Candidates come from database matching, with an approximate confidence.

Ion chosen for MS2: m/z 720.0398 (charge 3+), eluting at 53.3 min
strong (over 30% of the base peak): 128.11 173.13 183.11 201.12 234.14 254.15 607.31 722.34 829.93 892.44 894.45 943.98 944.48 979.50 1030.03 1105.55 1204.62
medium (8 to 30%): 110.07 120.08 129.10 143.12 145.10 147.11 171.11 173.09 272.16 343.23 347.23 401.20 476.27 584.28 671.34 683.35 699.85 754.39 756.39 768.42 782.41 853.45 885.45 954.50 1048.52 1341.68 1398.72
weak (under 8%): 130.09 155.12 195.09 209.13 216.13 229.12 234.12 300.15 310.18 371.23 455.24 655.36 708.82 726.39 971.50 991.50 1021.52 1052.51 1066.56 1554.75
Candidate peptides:
  VTAVEFLGHVGGVGIDMEISK [99%]
Molecular formula: C96H156N24O30S
Calculated monoisotopic mass: 2157.1140 Da
Share of listed intensity explained: 85%
Bond coverage: 19 of 20
From protein: Dihydrolipoyl dehydrogenase, mitochondrial (DLD, P09622)
Residues: 239-259
Precursor neutral mass: 2157.098 Da
Residues whose order the peaks leave open: G14-I15
Fragment assignments: [(147.11, "y1"), (234.14, "y2"), (347.23, "y3"), (476.27, "y4"), (607.31, "y5"), (722.34, "y6"), (892.44, "y8"), (991.50, "y9"), (1048.52, "y10"), (1105.55, "y11"), (1204.62, "y12"), (1341.68, "y13"), (671.34, "y13 2+"), (699.85, "y14 2+"), (756.39, "y15 2+"), (829.93, "y16 2+"), (894.45, "y17 2+"), (943.98, "y18 2+"), (979.50, "y19 2+"), (1030.03, "y20 2+"), (201.12, "b2"), (272.16, "b3"), (371.23, "b4"), (954.50, "b9"), (129.10, "y1-H2O"), (130.09, "y1-NH3"), (216.13, "y2-H2O"), (885.45, "y17-H2O 2+"), (1021.52, "y20-NH3 2+"), (183.11, "b2-H2O"), (254.15, "b3-H2O"), (173.13, "a2"), (343.23, "a4"), (143.12, "int AV-CO"), (145.10, "int TA-CO"), (171.11, "int AV"), (173.09, "int TA"), (195.09, "int GH"), (229.12, "int VE"), (300.15, "int AVE"), (401.20, "int TAVE"), (455.24, "int FLGH"), (110.07, "imm(H)"), (120.08, "imm(F)"), (944.48, "y18 2+ iso1")]

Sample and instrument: This sample is of Homo sapiens origin. MS2 fragmentation method: HCD.